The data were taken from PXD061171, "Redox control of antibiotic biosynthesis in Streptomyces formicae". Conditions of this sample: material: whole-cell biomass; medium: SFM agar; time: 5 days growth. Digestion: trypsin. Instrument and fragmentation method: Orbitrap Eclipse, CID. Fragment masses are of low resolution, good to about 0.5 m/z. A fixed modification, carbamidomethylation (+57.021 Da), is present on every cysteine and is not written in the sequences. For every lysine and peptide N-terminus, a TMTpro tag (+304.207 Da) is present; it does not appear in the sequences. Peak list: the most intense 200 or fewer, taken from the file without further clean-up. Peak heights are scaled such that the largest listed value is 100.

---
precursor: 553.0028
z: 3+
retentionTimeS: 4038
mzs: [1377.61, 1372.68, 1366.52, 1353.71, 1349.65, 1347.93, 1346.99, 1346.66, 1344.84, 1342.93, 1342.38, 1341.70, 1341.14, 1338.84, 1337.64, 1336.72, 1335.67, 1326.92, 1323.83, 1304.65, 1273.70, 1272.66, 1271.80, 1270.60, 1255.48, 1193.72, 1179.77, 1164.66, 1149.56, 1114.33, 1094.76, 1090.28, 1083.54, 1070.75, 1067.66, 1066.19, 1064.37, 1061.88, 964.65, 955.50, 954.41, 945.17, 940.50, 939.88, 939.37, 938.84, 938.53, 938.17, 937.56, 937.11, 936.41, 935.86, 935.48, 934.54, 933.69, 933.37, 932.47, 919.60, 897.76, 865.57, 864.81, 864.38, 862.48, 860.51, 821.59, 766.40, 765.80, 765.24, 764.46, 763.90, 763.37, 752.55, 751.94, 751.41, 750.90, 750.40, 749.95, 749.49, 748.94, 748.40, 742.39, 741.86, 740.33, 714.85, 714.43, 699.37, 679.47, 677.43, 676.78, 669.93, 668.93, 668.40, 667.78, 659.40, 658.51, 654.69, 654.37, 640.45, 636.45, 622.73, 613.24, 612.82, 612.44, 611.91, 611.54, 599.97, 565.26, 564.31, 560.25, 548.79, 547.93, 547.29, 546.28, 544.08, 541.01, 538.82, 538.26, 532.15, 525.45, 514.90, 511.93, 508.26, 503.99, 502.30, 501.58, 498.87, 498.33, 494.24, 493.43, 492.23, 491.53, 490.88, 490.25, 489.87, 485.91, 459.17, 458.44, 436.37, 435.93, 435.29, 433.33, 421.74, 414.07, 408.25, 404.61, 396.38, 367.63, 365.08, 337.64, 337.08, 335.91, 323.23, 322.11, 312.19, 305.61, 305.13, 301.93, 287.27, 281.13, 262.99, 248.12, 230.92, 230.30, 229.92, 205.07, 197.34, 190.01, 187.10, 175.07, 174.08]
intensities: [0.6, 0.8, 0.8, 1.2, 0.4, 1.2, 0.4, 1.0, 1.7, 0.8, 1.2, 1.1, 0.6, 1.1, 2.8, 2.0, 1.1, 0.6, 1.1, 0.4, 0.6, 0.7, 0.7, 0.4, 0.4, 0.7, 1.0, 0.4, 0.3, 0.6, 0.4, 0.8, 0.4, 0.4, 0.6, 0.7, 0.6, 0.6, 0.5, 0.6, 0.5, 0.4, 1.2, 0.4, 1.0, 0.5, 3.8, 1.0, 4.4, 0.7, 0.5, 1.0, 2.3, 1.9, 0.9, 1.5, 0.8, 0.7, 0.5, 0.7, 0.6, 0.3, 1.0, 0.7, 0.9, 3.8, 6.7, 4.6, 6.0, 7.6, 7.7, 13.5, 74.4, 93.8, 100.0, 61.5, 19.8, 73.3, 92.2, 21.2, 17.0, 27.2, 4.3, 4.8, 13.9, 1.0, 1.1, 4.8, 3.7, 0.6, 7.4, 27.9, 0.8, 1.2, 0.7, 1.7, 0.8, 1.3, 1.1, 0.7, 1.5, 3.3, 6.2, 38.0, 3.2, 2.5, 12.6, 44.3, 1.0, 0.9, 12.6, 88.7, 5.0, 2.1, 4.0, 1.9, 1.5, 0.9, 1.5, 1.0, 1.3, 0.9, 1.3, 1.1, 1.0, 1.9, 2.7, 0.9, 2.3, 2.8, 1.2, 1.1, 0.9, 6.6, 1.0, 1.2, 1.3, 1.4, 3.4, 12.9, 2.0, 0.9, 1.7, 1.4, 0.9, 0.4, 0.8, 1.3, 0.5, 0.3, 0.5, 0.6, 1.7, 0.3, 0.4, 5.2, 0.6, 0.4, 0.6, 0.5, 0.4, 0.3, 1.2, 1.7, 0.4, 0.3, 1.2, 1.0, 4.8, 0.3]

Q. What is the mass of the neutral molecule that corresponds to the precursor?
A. Neutral mass = 3 × (m/z − 1.00728) = 1655.987 Da.

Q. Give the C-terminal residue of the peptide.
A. R, that is, arginine.

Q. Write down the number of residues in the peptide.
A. 8 amino acid residues.

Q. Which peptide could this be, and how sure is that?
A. QIKDEIFR
ID confidence: 0.99

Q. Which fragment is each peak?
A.
- y1, 175.07
- y2-NH3, 305.13
- y3, 435.29
- b3++, 489.87
- y4, 564.31
- y4 isotope, 565.26
- b5++, 611.91
- b6++, 668.40
- b7++, 741.86

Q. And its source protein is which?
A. Putative two-component system response regulator (KY5_2137, A0A291Q6N4), residues 75 to 82 (shared; other genes: 1).

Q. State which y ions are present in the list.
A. y1, y3 and y4.

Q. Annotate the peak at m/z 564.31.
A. The peak at m/z 564.31 belongs to y4, i.e. the last 4 residues (EIFR), charge 1+.

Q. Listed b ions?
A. b3, b5, b6 and b7.